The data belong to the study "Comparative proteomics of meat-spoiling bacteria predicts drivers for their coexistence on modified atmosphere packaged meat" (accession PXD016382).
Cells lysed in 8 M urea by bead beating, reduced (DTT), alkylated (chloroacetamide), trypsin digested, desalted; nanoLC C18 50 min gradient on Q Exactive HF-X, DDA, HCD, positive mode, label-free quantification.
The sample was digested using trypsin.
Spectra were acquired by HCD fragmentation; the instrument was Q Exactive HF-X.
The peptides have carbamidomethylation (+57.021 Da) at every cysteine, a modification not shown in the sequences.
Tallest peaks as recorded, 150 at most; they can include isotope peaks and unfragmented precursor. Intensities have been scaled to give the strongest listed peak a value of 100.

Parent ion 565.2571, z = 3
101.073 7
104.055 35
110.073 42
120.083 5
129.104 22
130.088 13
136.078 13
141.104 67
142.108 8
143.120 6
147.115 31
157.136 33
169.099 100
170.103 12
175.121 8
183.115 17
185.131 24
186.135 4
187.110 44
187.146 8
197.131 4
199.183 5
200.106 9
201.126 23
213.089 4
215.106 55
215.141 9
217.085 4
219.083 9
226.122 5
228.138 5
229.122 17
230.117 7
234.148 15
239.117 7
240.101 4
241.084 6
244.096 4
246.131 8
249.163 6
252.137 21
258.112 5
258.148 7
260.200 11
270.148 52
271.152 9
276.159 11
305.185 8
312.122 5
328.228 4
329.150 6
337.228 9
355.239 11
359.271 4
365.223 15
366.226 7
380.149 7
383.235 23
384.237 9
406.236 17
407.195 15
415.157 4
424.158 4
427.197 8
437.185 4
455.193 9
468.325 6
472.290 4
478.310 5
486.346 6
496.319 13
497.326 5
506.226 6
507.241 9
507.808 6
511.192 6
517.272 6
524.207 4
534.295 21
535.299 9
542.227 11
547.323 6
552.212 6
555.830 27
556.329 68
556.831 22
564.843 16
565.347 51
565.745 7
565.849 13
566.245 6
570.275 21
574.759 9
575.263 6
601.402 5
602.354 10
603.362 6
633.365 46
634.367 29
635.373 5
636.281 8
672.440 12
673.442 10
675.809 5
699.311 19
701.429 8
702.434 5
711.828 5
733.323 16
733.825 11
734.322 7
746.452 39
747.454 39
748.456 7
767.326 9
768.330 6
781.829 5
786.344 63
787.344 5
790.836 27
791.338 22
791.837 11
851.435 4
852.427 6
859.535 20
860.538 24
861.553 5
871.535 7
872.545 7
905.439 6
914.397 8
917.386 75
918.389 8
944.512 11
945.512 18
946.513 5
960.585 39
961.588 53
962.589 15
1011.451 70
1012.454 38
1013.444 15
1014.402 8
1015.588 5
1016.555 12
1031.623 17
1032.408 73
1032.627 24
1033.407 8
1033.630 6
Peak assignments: 1011.45 y8; 110.07 Imm-H; 1012.45 y8 isotope; 104.06 Imm-M; 790.84 y13++; 201.13 a2; 791.34 y13++ isotope; 229.12 b2; 733.32 y12++; 791.84 y13++ 2nd isotope; 733.83 y12++ isotope; 767.33 y6; 507.24 y4; 574.76 y9++; 914.40 y7; 175.12 y1; 636.28 y5; 734.32 y12++ 2nd isotope; 506.23 y8++; 575.26 y9++ isotope; 768.33 y6 isotope; 675.81 y11++; 781.83 y13-H2O++; 120.08 Imm-F
Proposed sequence: LDDTTHPFMESMNR (99%)
Modified residues: none
Elemental formula: C70H108N20O25S2
Theoretical neutral mass: 1692.7236 Da
Share of listed intensity explained: 17%
Bonds covered: 10 of 13
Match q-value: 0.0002
Protein: Metal-dependent carboxypeptidase (RAK27_17710, A0AAW9K7C6)
Stretches of unproven order: S11-N13
Probable second peptide in the scan: VDMSEYMEK, 2+, precursor 566.25. Ions: 147.12 y1; 215.11 b2; 276.16 y2; 699.31 y5; 786.34 y6; 917.39 y7; 1032.41 y8